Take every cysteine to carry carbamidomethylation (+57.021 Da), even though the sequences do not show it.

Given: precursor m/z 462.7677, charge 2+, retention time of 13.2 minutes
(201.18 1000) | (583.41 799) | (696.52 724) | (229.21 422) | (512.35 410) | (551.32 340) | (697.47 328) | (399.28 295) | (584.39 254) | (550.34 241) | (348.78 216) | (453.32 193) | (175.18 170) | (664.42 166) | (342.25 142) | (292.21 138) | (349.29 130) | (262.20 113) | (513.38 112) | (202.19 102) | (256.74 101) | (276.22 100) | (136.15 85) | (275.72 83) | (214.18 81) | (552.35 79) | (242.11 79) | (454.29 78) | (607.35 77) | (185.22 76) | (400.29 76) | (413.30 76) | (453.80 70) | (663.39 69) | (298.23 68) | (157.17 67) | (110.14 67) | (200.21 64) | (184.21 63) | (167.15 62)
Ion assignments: 175.18 = y1 +R; 262.20 = y2 +S; 399.28 = y3 +H; 512.35 = y4 +I; 256.74 = y4++; 583.41 = y5 +A; 292.21 = y5++; 696.52 = y6 +L; 348.78 = y6++; 229.21 = b2 +DI; 342.25 = b3 +L; 413.30 = b4 +A; 663.39 = b6 +IH; 157.17 = y1-H2O; 201.18 = a2; 453.80 = precursor-H2O++; 110.14 = Imm-H; 400.29 = y3 13C; 513.38 = y4 13C; 584.39 = y5 13C; 697.47 = y6 13C
Possible peptides:
1. DILAIHSR (confidence 99%)
Chemical formula: C40H69N13O12; Monoisotopic mass: 923.5189 Da; Precursor error: +2.1 ppm; Intensity explained: 72%; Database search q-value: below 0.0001; From protein: AAA family ATPase, CDC48 subfamily (Nmar_0101, A9A140); Organism: Nitrosopumilus maritimus; Neutral mass: 923.521 Da

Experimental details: The sample was taken from Nitrosopumilus maritimus SCM1. The sample: strain: SCM1; material: whole cells; medium: trace metal clean medium with 1 mM ammonia. Proteins were subjected to digestion with trypsin. Which instrument? Orbitrap Fusion. Expect fragment mass errors of up to 0.5 m/z.